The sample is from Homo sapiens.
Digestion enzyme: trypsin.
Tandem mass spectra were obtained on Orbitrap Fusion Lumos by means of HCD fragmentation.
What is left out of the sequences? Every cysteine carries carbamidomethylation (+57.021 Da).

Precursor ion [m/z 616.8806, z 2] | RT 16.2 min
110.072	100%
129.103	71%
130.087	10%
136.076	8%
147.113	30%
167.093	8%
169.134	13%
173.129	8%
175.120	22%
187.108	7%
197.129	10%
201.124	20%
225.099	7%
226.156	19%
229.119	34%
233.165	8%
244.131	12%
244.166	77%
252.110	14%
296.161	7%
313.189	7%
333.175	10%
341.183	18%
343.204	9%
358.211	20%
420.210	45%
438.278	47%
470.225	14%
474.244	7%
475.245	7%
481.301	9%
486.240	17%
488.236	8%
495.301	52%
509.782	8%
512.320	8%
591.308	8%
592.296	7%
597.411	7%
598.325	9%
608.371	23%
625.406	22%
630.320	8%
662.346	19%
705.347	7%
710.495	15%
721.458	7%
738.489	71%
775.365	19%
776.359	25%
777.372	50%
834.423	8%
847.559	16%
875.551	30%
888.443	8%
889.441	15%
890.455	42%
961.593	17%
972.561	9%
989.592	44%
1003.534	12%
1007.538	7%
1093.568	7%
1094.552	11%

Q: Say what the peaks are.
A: 147.113 -> y1 +K; 244.166 -> y2 +P; 358.211 -> y3 +N; 512.320 -> b4; 625.406 -> b5 +I; 738.489 -> b6 +L; 875.551 -> b7 +H; 438.278 -> b7 2+; 989.592 -> b8 +N; 495.301 -> b8 2+; 129.103 -> y1-H2O; 130.087 -> y1-NH3; 226.156 -> y2-H2O; 341.183 -> y3-NH3; 721.458 -> b6-NH3; 972.561 -> b8-NH3; 597.411 -> a5; 710.495 -> a6; 847.559 -> a7; 961.593 -> a8; 608.371 -> parent-NH3 2+; 252.110 -> internal HN; 110.072 -> Imm-H

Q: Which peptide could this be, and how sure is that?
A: REIIILHNPK
Confidence: firm, 99%

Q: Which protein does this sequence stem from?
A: Triacylglycerol hydrolase DDHD2 (DDHD2, O94830), residues 158 to 167.

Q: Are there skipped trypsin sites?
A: 1 (after R1).

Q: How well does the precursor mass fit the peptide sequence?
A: Using the theoretical m/z of 616.8773, one obtains an error of +5.3 ppm.